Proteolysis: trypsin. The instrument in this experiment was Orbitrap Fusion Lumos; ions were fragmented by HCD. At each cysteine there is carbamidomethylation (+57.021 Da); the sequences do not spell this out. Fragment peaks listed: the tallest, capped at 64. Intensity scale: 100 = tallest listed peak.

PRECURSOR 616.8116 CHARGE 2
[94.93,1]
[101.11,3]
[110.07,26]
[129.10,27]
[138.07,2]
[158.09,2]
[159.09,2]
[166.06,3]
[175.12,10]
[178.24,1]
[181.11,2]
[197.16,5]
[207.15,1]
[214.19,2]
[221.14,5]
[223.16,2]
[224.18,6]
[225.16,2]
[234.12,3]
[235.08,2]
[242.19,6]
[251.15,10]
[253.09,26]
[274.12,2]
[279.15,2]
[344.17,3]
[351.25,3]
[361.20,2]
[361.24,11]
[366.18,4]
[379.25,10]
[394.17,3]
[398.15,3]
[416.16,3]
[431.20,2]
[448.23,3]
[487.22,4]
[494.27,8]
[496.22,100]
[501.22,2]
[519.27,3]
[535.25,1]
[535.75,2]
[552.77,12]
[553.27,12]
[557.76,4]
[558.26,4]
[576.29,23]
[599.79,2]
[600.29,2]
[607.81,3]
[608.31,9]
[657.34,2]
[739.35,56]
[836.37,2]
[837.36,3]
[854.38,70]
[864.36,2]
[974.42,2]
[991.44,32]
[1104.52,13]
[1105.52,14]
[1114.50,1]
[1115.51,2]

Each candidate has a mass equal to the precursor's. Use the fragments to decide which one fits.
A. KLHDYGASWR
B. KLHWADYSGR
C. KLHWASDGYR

It's A: KLHDYGASWR. Ion matches (b and y): 15 for A, 8 for B and 9 for C.

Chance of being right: 99%
Peak labels: 101.11: a1, 110.07: immonium H, 158.09: y1-NH3, 159.09: immonium W, 175.12: y1, 214.19: a2, 223.16: LH-CO internal, 224.18: b2-H2O, 225.16: b2-NH3, 242.19: b2, 251.15: LH internal, 253.09: HD internal, 274.12: SW internal, 344.17: y2-NH3, 351.25: a3, 361.20: y2, 361.24: b3-H2O, 366.18: LHD internal, 379.25: b3, 416.16: HDY internal, 431.20: y3-NH3, 448.23: y3, 487.22: y8-H2O 2+, 494.27: b4, 496.22: y8 2+, 519.27: y4, 552.77: y9 2+, 553.27: y9 2+ M+1, 576.29: y5, 607.81: prec-H2O 2+, 657.34: b5, 739.35: y6, 836.37: y7-H2O, 837.36: y7-NH3, 854.38: y7, 974.42: y8-NH3, 991.44: y8, 1104.52: y9, 1105.52: y9 M+1